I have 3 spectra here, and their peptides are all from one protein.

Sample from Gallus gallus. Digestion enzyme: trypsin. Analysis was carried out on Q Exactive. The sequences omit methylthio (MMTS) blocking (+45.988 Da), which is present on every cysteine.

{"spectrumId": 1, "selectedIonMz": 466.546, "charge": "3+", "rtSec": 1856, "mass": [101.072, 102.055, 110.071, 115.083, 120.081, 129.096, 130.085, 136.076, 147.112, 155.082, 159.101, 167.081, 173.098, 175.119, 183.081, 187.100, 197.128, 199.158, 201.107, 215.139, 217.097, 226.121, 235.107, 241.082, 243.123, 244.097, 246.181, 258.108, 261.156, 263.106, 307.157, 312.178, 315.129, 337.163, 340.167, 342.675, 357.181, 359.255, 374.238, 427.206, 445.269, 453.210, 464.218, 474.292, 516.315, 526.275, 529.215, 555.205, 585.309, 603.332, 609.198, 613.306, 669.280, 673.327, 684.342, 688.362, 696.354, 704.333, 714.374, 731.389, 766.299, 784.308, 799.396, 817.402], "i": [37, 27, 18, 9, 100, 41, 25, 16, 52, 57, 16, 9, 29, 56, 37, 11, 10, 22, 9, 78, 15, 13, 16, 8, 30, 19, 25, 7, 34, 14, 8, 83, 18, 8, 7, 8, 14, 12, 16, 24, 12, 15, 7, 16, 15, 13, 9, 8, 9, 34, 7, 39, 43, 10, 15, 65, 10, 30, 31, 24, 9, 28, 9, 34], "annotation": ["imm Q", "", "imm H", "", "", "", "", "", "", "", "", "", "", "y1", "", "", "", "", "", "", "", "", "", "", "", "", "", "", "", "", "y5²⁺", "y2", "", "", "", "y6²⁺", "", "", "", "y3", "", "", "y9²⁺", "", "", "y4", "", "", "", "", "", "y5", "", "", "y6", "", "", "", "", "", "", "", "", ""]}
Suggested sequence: NPQMGDAASVDHR, probability 99%

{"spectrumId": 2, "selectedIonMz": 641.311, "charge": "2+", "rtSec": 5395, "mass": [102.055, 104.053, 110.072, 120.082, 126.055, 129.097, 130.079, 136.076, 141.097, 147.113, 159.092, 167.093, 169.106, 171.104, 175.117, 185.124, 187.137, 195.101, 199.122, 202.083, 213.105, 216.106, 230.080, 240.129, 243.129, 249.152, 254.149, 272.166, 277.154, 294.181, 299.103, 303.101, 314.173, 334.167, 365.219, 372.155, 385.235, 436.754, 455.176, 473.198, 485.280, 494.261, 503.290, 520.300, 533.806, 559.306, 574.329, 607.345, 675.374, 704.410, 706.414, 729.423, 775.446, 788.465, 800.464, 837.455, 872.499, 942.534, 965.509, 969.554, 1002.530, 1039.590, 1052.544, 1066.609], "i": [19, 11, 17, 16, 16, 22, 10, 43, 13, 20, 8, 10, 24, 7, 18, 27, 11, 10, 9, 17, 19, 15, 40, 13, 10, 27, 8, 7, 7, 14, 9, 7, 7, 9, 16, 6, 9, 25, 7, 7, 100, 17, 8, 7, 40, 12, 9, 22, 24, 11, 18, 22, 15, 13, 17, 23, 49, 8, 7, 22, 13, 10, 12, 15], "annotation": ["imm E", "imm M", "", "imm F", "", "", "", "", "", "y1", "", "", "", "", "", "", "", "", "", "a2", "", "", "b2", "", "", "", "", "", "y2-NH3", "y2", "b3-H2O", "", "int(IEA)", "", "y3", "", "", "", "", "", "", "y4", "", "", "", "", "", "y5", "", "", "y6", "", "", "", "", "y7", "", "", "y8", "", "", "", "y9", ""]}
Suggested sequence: NDSQMVIEAFK, probability 99%
Another precursor seems to contribute: VLPPPAGYVPIR (2+), giving y6 704.41, y7 775.45, y8 872.50, y9 969.55, y10 1066.61

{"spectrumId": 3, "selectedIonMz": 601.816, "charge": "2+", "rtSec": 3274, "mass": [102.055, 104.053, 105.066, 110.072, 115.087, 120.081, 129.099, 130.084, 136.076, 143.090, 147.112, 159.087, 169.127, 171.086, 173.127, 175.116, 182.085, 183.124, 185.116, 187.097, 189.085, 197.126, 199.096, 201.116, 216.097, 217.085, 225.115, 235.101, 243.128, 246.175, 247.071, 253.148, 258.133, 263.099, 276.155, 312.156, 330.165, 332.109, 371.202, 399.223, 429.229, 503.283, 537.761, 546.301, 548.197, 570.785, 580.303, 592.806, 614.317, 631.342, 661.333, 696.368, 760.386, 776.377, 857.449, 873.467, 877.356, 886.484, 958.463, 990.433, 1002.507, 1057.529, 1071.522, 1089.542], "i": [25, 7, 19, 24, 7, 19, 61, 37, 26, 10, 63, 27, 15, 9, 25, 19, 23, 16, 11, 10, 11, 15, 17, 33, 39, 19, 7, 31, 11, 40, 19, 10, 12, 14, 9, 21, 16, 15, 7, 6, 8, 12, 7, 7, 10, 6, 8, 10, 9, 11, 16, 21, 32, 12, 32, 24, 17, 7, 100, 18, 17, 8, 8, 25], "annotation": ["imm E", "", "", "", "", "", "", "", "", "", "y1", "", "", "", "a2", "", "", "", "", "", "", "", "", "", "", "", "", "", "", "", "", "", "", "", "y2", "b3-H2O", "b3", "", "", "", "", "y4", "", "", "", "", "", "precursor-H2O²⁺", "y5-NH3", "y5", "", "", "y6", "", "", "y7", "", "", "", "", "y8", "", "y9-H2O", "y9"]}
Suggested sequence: LSELEQNIEK, probability 99%

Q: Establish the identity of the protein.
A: Formin binding protein 1 (FNBP1, A0A8V1A961).

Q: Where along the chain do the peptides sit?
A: NDSQMVIEAFK (263-273), NPQMGDAASVDHR (476-488), LSELEQNIEK (489-498).

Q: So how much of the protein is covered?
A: Residue count: 34 covered of 648 total (5%).